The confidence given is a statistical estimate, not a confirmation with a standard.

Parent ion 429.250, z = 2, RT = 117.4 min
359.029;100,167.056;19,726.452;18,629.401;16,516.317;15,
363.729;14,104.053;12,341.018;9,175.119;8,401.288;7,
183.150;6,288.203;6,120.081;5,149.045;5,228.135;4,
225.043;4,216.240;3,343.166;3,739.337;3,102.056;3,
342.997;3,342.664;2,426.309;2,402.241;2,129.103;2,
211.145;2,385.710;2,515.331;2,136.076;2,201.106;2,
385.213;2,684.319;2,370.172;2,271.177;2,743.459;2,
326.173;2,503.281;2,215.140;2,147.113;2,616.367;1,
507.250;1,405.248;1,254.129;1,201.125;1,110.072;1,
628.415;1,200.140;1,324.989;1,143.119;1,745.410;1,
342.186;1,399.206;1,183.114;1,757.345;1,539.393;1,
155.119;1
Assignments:
ion	m/z
y1 +R	175.119
y2 +L	288.203
y3 +I	401.288
y4 +D	516.317
y5 +L	629.401
y6 +P	726.452
y6++	363.729
b3 +MPL	342.186
y2-NH3	271.177
a2	201.106
PLD internal	326.173
imm M	104.053
Candidates, best first:
- MPLDILR 99%
Modifications: none | Explained intensity: 32% | Bond coverage: 6 of 6 | Protein: Ras-related protein Rab-12 (RAB12, Q6IQ22) | Protein positions: 208-214 | Neutral mass: 856.485 Da | Stretches of unproven order: none
Probably co-isolated: KILAIELENLK/3 at m/z 428.60, with y1 147.113, b4 426.309, y4 503.281, b5 539.393, y5 616.367, y6 745.410

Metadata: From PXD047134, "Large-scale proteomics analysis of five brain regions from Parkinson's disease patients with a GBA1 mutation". The analysed material came from Homo sapiens. Sample details: material: brain tissue; clinical group: idiopathic Parkinson's disease. The digestion used trypsin. The spectra come from Q Exactive HF, and fragmentation was by HCD.